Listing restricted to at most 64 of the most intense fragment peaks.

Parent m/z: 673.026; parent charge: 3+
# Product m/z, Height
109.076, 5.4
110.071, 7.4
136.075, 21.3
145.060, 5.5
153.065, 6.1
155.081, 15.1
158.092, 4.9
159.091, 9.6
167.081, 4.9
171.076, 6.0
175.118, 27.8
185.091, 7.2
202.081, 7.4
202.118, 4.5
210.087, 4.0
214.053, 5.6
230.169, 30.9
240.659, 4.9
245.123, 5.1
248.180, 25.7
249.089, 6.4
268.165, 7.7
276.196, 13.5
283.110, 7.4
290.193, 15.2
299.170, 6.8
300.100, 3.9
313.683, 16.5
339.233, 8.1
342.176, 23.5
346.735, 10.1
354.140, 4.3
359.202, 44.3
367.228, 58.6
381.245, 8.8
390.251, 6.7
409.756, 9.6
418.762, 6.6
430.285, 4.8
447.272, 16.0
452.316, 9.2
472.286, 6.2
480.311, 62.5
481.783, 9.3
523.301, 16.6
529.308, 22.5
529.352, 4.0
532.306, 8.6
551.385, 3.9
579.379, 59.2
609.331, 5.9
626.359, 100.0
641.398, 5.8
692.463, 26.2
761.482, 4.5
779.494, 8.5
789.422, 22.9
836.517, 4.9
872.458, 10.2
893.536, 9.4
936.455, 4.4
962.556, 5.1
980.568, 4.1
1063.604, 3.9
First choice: (+229.16)-HIVLSGGSTM(+15.99)YPGLPSR (99%)
Mods: a TMT 6/10/11-plex tag on the N-terminus and oxidation on M10 | Intensity explained: 85% | Bonds covered: 15 of 16 | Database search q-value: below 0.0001 | Protein's organism: Mus musculus | Neutral mass: 2016.056 Da | Stretches of unproven order: P15-S16
Assignments:
110.07 → immonium H
136.08 → immonium Y
145.06 → int. SG
155.08 → int. PG
158.09 → y1-NH3
167.08 → int. PS-H2O
175.12 → y1
185.09 → int. PS
202.08 → int. SGG
230.17 → tag ion
240.66 → b2^2
245.12 → y2-NH3
249.09 → int. TM(+15.99)
268.17 → int. PGL
290.19 → b3^2
313.68 → y6^2
339.23 → a1
342.18 → y3-NH3
346.74 → b4^2
359.20 → y3
367.23 → b1
381.25 → b5-H2O^2
390.25 → b5^2
409.76 → b6-H2O^2
418.76 → b6^2
447.27 → b7^2
452.32 → a2
472.29 → y4
480.31 → b2
481.78 → b8-H2O^2
529.31 → y5
532.31 → b9-H2O^2
551.39 → a3
579.38 → b3
609.33 → y6-NH3
626.36 → y6
692.46 → b4
761.48 → b5-H2O
779.49 → b5
789.42 → y7
836.52 → b6
872.46 → y8-CH4SO
893.54 → b7
936.46 → y8
962.56 → b8-H2O
980.57 → b8
1063.60 → b9-H2O

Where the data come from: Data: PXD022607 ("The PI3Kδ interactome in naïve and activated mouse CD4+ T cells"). Origin (species): Mus musculus. Digestion of the proteins employed trypsin. Recorded with HCD fragmentation (instrument: Q Exactive Plus).